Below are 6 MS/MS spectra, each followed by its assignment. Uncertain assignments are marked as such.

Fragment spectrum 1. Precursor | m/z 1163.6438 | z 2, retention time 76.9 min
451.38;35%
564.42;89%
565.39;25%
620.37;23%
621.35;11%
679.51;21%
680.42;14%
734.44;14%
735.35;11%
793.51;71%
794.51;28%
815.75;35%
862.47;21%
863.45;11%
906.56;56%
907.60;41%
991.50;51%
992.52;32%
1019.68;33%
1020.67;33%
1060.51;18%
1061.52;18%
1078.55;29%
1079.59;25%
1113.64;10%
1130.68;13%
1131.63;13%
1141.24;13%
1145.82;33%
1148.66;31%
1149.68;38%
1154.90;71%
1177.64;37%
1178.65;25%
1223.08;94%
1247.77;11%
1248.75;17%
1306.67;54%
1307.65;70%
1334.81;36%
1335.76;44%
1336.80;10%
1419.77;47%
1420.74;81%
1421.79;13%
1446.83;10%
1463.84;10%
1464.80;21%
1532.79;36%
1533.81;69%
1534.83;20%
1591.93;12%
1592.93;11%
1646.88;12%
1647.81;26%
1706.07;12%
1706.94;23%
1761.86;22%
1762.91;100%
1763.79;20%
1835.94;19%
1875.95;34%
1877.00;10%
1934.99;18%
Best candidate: (tmtpro)-SVENQESVEIIN(deam)DLK(tmtpro)
Match confidence: 0.50
Competing matches: (tmtpro)-SVENQESVEIINDLK(tmtpro) via the M+1 peak (0.35)
Deamidation and a 13C precursor both add about 1 Da.
Interpreted peaks (top candidate):
451.38;35% (y1)
564.42;89% (y2)
565.39;25% (y2 iso1)
620.37;23% (b3)
621.35;11% (b3 iso1)
679.51;21% (y3)
680.42;14% (unknown)
734.44;14% (b4)
735.35;11% (unknown)
793.51;71% (unknown)
794.51;28% (y4)
815.75;35% (unknown)
862.47;21% (b5)
863.45;11% (b5 iso1)
906.56;56% (unknown)
907.60;41% (y5)
991.50;51% (b6)
992.52;32% (b6 iso1)
1019.68;33% (unknown)
1020.67;33% (y6)
1060.51;18% (b7-H2O)
1061.52;18% (unknown)
1078.55;29% (b7)
1079.59;25% (b7 iso1)
1113.64;10% (unknown)
1130.68;13% (unknown)
1131.63;13% (y7-H2O)
1141.24;13% (unknown)
1145.82;33% (unknown)
1148.66;31% (unknown)
1149.68;38% (y7)
1154.90;71% (precursor-H2O 2+)
1177.64;37% (b8)
1178.65;25% (b8 iso1)
1223.08;94% (unknown)
1247.77;11% (unknown)
1248.75;17% (y8)
1306.67;54% (b9)
1307.65;70% (unknown)
1334.81;36% (unknown)
1335.76;44% (y9)
1336.80;10% (y9 iso1)
1419.77;47% (b10)
1420.74;81% (unknown)
1421.79;13% (unknown)
1446.83;10% (y10-H2O)
1463.84;10% (unknown)
1464.80;21% (y10)
1532.79;36% (b11)
1533.81;69% (unknown)
1534.83;20% (unknown)
1591.93;12% (unknown)
1592.93;11% (y11)
1646.88;12% (unknown)
1647.81;26% (b12)
1706.07;12% (unknown)
1706.94;23% (y12)
1761.86;22% (unknown)
1762.91;100% (b13)
1763.79;20% (b13 iso1)
1835.94;19% (y13)
1875.95;34% (b14)
1877.00;10% (b14 iso1)
1934.99;18% (y14)

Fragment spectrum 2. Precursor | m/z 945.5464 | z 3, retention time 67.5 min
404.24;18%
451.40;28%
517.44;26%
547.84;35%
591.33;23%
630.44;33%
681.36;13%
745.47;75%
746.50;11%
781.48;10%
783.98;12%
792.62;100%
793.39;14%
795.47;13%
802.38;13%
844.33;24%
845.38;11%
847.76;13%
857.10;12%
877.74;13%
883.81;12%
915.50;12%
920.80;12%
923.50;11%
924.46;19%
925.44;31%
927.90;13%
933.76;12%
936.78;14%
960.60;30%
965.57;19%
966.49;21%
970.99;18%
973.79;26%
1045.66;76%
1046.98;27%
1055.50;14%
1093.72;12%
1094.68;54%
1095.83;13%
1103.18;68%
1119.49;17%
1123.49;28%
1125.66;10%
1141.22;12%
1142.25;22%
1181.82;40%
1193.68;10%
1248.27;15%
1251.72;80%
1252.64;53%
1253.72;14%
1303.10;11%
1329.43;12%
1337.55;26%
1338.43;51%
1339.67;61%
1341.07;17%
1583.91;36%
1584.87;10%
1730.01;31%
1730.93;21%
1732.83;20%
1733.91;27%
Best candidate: (tmtpro)-VLIN(deam)GSAYQPSFASPNK(tmtpro)K(tmtpro)
Match confidence: 0.99
Interpreted peaks:
404.24;18% (b1)
451.40;28% (y1)
517.44;26% (b2)
547.84;35% (y4 2+)
591.33;23% (y5 2+)
630.44;33% (b3)
681.36;13% (unknown)
745.47;75% (b4)
746.50;11% (b4 iso1)
781.48;10% (unknown)
783.98;12% (unknown)
792.62;100% (y9 2+)
793.39;14% (unknown)
795.47;13% (unknown)
802.38;13% (b5)
844.33;24% (unknown)
845.38;11% (unknown)
847.76;13% (unknown)
857.10;12% (unknown)
877.74;13% (unknown)
883.81;12% (unknown)
915.50;12% (unknown)
920.80;12% (unknown)
923.50;11% (unknown)
924.46;19% (unknown)
925.44;31% (unknown)
927.90;13% (unknown)
933.76;12% (unknown)
936.78;14% (unknown)
960.60;30% (b7)
965.57;19% (unknown)
966.49;21% (unknown)
970.99;18% (unknown)
973.79;26% (y12 2+)
1045.66;76% (y14 2+)
1046.98;27% (unknown)
1055.50;14% (unknown)
1093.72;12% (unknown)
1094.68;54% (y4)
1095.83;13% (y4 iso1)
1103.18;68% (y15 2+)
1119.49;17% (unknown)
1123.49;28% (b8)
1125.66;10% (unknown)
1141.22;12% (unknown)
1142.25;22% (unknown)
1181.82;40% (y5)
1193.68;10% (unknown)
1248.27;15% (unknown)
1251.72;80% (b9)
1252.64;53% (b9 iso1)
1253.72;14% (unknown)
1303.10;11% (unknown)
1329.43;12% (unknown)
1337.55;26% (unknown)
1338.43;51% (unknown)
1339.67;61% (unknown)
1341.07;17% (unknown)
1583.91;36% (y9)
1584.87;10% (y9 iso1)
1730.01;31% (unknown)
1730.93;21% (unknown)
1732.83;20% (unknown)
1733.91;27% (unknown)

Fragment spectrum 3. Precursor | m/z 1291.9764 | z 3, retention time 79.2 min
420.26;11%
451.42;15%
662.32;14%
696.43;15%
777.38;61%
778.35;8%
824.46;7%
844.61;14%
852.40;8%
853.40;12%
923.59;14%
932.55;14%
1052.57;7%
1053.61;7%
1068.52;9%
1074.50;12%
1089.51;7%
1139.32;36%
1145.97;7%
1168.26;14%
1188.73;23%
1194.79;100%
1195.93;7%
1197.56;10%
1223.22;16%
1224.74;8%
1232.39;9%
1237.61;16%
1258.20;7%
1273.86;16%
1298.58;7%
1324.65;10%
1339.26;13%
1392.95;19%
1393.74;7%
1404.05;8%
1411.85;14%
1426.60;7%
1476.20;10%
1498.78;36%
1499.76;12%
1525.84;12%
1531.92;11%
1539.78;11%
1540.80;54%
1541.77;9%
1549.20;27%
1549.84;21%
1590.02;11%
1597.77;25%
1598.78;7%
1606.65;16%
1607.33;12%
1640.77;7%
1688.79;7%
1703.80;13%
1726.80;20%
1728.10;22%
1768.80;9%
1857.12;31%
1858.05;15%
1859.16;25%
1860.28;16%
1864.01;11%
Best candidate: (tmtpro)-DIEN(deam)QYETQITQIEHEVSSSGQEVQSSAK(tmtpro)
Match confidence: 0.95
Interpreted peaks:
420.26;11% (b1)
451.42;15% (y1)
662.32;14% (b3)
696.43;15% (y4)
777.38;61% (b4)
778.35;8% (b4 iso1)
824.46;7% (y5)
844.61;14% (unknown)
852.40;8% (unknown)
853.40;12% (unknown)
923.59;14% (y6)
932.55;14% (y15 2+)
1052.57;7% (y7)
1053.61;7% (unknown)
1068.52;9% (b6)
1074.50;12% (b15 2+)
1089.51;7% (unknown)
1139.32;36% (b16 2+)
1145.97;7% (unknown)
1168.26;14% (y19 2+)
1188.73;23% (b17 2+)
1194.79;100% (unknown)
1195.93;7% (unknown)
1197.56;10% (b7)
1223.22;16% (b18-H2O 2+)
1224.74;8% (y20 2+)
1232.39;9% (b18 2+)
1237.61;16% (y9)
1258.20;7% (unknown)
1273.86;16% (unknown)
1298.58;7% (b8)
1324.65;10% (y10)
1339.26;13% (unknown)
1392.95;19% (unknown)
1393.74;7% (unknown)
1404.05;8% (y23 2+)
1411.85;14% (y11 or b22 2+)
1426.60;7% (b9)
1476.20;10% (b23 2+ or y24-H2O 2+)
1498.78;36% (y12)
1499.76;12% (y12 iso1)
1525.84;12% (b24 2+)
1531.92;11% (unknown)
1539.78;11% (b10)
1540.80;54% (unknown)
1541.77;9% (unknown)
1549.20;27% (y25 2+)
1549.84;21% (unknown)
1590.02;11% (b25 2+)
1597.77;25% (y13)
1598.78;7% (y13 iso1)
1606.65;16% (y26 2+)
1607.33;12% (unknown)
1640.77;7% (b11)
1688.79;7% (unknown)
1703.80;13% (unknown)
1726.80;20% (y14)
1728.10;22% (y28 2+)
1768.80;9% (b12)
1857.12;31% (unknown)
1858.05;15% (unknown)
1859.16;25% (unknown)
1860.28;16% (unknown)
1864.01;11% (y15 or b13-H2O)

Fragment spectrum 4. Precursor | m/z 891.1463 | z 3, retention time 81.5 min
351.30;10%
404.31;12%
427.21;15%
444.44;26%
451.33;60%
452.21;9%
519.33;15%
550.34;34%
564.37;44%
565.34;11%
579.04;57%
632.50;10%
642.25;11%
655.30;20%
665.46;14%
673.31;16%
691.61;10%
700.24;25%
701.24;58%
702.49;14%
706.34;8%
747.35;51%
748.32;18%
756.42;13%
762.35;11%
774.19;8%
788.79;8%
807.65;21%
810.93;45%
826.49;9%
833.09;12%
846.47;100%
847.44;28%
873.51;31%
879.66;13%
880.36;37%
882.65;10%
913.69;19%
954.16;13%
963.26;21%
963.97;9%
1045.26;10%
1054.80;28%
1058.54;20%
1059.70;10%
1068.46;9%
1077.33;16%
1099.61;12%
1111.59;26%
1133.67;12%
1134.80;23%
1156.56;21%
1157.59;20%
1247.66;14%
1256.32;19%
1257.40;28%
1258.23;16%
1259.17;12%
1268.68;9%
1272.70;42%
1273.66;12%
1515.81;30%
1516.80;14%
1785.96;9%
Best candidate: no confident match

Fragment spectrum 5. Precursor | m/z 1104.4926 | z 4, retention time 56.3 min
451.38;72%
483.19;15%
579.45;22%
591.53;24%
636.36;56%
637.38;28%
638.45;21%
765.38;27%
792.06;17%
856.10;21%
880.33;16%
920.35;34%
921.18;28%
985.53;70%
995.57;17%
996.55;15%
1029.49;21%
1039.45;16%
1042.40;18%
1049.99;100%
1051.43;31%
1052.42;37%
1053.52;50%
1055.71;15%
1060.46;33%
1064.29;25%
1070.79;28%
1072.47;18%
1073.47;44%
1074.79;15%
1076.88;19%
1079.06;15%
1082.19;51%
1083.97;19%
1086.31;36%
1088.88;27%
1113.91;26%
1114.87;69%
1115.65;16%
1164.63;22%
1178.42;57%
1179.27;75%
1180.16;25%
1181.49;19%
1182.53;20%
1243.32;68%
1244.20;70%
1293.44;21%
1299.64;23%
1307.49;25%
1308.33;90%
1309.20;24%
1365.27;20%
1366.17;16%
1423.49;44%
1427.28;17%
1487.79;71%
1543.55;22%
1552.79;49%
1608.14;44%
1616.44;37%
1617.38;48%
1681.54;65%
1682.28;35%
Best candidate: (tmtpro)-NLK(tmtpro)TEEEEEEEEEEEEDDEEEEGDDEGQK(tmtpro) via the M+3 peak
Match confidence: 0.65
Competing matches: (tmtpro)-N(deam)LK(tmtpro)TEEEEEEEEEEEEDDEEEEGDDEGQK(tmtpro) via the M+2 peak (0.35)
Deamidation and a 13C precursor both add about 1 Da.
Interpreted peaks (top candidate):
451.38;72% (y1)
483.19;15% (b3 2+)
579.45;22% (y2)
591.53;24% (y8 2+)
636.36;56% (y3)
637.38;28% (y3 iso1)
638.45;21% (unknown)
765.38;27% (y4)
792.06;17% (unknown)
856.10;21% (b9 2+)
880.33;16% (y5)
920.35;34% (b10 2+)
921.18;28% (unknown)
985.53;70% (unknown)
995.57;17% (y6)
996.55;15% (unknown)
1029.49;21% (unknown)
1039.45;16% (unknown)
1042.40;18% (unknown)
1049.99;100% (b12 2+)
1051.43;31% (unknown)
1052.42;37% (y7)
1053.52;50% (unknown)
1055.71;15% (unknown)
1060.46;33% (unknown)
1064.29;25% (unknown)
1070.79;28% (unknown)
1072.47;18% (unknown)
1073.47;44% (unknown)
1074.79;15% (unknown)
1076.88;19% (unknown)
1079.06;15% (unknown)
1082.19;51% (unknown)
1083.97;19% (unknown)
1086.31;36% (unknown)
1088.88;27% (unknown)
1113.91;26% (b13 2+)
1114.87;69% (unknown)
1115.65;16% (unknown)
1164.63;22% (unknown)
1178.42;57% (b14 2+)
1179.27;75% (unknown)
1180.16;25% (unknown)
1181.49;19% (y8)
1182.53;20% (unknown)
1243.32;68% (b15 2+)
1244.20;70% (unknown)
1293.44;21% (unknown)
1299.64;23% (unknown)
1307.49;25% (b16 2+)
1308.33;90% (unknown)
1309.20;24% (unknown)
1365.27;20% (b17 2+)
1366.17;16% (unknown)
1423.49;44% (unknown)
1427.28;17% (unknown)
1487.79;71% (unknown)
1543.55;22% (unknown)
1552.79;49% (unknown)
1608.14;44% (unknown)
1616.44;37% (b21 2+)
1617.38;48% (unknown)
1681.54;65% (unknown)
1682.28;35% (unknown)

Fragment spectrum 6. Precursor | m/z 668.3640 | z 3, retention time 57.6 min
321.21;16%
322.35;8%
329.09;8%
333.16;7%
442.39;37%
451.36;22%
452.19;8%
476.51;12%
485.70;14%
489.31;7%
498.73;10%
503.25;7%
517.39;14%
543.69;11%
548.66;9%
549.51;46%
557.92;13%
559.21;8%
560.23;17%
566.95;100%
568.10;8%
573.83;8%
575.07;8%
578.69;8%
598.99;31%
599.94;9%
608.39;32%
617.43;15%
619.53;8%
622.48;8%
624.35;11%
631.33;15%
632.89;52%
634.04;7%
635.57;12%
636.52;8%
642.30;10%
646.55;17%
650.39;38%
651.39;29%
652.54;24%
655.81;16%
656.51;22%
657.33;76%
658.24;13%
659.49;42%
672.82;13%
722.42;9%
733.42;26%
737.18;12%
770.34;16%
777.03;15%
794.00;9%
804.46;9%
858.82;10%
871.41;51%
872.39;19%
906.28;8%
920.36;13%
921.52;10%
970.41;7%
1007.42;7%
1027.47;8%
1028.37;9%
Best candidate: (tmtpro)-SELVAN(deam)NVTLPAGEQR
Match confidence: 0.50
Competing matches: (tmtpro)-SELVANN(deam)VTLPAGEQR (0.45)
Localization is not certain.
Interpreted peaks (top candidate):
321.21;16% (unknown)
322.35;8% (unknown)
329.09;8% (y6 2+)
333.16;7% (unknown)
442.39;37% (unknown)
451.36;22% (unknown)
452.19;8% (unknown)
476.51;12% (unknown)
485.70;14% (y9 2+)
489.31;7% (y4)
498.73;10% (unknown)
503.25;7% (b2-H2O)
517.39;14% (unknown)
543.69;11% (unknown)
548.66;9% (unknown)
549.51;46% (unknown)
557.92;13% (b8-H2O 2+)
559.21;8% (unknown)
560.23;17% (y5)
566.95;100% (b8 2+)
568.10;8% (unknown)
573.83;8% (unknown)
575.07;8% (unknown)
578.69;8% (unknown)
598.99;31% (unknown)
599.94;9% (unknown)
608.39;32% (b9-H2O 2+)
617.43;15% (b9 2+)
619.53;8% (unknown)
622.48;8% (unknown)
624.35;11% (unknown)
631.33;15% (unknown)
632.89;52% (unknown)
634.04;7% (unknown)
635.57;12% (unknown)
636.52;8% (unknown)
642.30;10% (unknown)
646.55;17% (unknown)
650.39;38% (unknown)
651.39;29% (unknown)
652.54;24% (unknown)
655.81;16% (unknown)
656.51;22% (unknown)
657.33;76% (y6)
658.24;13% (y6 iso1)
659.49;42% (unknown)
672.82;13% (unknown)
722.42;9% (b11 2+)
733.42;26% (b4)
737.18;12% (unknown)
770.34;16% (y7)
777.03;15% (unknown)
794.00;9% (unknown)
804.46;9% (b5)
858.82;10% (unknown)
871.41;51% (y8)
872.39;19% (y8 iso1)
906.28;8% (unknown)
920.36;13% (unknown)
921.52;10% (unknown)
970.41;7% (y9)
1007.42;7% (unknown)
1027.47;8% (unknown)
1028.37;9% (unknown)

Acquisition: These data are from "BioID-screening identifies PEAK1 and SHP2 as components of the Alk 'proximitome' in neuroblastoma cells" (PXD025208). The sample was taken from Homo sapiens. Sample details: strain: neuroblastoma cell line expressing inducible ALK-BirA*; material: cells; extract: streptavidin pull-down of biotinylated proteins. Cleaved with trypsin. Data were collected with CID fragmentation on Orbitrap Fusion Lumos. Fragment masses are of low resolution, good to about 0.5 m/z.